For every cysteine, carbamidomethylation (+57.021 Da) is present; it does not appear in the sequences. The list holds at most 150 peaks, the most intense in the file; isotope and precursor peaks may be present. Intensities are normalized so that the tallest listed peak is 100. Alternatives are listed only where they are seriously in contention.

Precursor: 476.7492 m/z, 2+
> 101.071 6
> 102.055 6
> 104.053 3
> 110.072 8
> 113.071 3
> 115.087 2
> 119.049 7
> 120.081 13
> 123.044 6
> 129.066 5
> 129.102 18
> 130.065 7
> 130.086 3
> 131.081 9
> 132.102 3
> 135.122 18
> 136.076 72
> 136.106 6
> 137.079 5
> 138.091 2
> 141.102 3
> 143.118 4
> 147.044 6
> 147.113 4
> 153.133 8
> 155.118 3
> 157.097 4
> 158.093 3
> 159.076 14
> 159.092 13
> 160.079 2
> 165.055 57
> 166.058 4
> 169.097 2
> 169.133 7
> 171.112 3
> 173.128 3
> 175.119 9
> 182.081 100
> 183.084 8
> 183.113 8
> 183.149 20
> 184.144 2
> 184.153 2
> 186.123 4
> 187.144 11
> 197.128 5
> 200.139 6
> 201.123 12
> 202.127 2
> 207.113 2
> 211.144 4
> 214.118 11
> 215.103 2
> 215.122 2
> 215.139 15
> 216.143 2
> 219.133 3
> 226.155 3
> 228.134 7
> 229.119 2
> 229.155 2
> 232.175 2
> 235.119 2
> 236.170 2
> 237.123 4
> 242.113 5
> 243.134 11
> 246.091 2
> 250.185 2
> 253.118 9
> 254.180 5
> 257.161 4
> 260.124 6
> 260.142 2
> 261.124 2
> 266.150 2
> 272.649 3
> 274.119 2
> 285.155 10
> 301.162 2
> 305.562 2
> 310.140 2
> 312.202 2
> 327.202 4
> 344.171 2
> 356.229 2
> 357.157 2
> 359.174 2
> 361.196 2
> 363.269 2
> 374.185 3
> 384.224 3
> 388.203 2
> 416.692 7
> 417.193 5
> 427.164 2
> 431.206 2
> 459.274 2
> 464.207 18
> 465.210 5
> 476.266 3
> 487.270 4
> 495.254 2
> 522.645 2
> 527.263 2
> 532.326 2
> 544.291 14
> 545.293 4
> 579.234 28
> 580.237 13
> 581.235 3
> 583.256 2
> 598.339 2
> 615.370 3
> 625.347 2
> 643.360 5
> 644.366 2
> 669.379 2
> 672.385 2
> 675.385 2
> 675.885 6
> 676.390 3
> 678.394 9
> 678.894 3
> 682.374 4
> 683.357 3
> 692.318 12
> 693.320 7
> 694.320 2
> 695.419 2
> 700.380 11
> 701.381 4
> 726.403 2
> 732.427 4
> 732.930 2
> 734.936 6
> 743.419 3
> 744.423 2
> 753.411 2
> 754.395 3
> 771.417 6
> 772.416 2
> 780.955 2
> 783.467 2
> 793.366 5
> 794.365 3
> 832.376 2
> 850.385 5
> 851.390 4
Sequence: KMNLGVGAY
ID confidence: 99%
Alternative assignments: none in contention
PTMs: none
Chemical formula: C42H69N11O12S
Precursor mass error: -1.0 ppm
Explained intensity: 34%
Bond coverage: 7 of 8
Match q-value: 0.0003
From protein: Aspartate aminotransferase, mitochondrial (Got2, P05202)
Protein positions: 59-67
Protein's organism: Mus musculus
Neutral mass: 951.484 Da
Stretches of unproven order: K1-M2
Fragment annotation:
immonium M	104.053
immonium Y	136.076
immonium Y iso1	137.079
y1	182.081
y1 iso1	183.084
internal-GVG	214.118
internal-GVG iso1	215.122
internal-VGA	228.134
y2	253.118
b2	260.142
b5++	272.649
internal-NLG	285.155
y3	310.140
internal-LGVG	327.202
b3-NH3	357.157
internal-MNL	359.174
b3	374.185
internal-NLGV	384.224
a4	459.274
b4	487.270
b5-NH3	527.263
b5	544.291
b5 iso1	545.293
b6-H2O	625.347
b6	643.360
b6 iso1	644.366
a7	672.385
b7-H2O	682.374
b7-NH3	683.357
b7	700.380
b7 iso1	701.381
a8	743.419
a8 iso1	744.423
b8-H2O	753.411
b8-NH3	754.395
b8	771.417
b8 iso1	772.416

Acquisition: Sample from Mus musculus. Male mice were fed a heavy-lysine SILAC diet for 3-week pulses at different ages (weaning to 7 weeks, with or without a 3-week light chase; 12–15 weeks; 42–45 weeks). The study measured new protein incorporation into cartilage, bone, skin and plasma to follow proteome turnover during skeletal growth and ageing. Conditions of this sample: treatment: pulsed SILAC heavy lysine diet. Digestion enzyme: trypsin. Fragment ions were generated by HCD.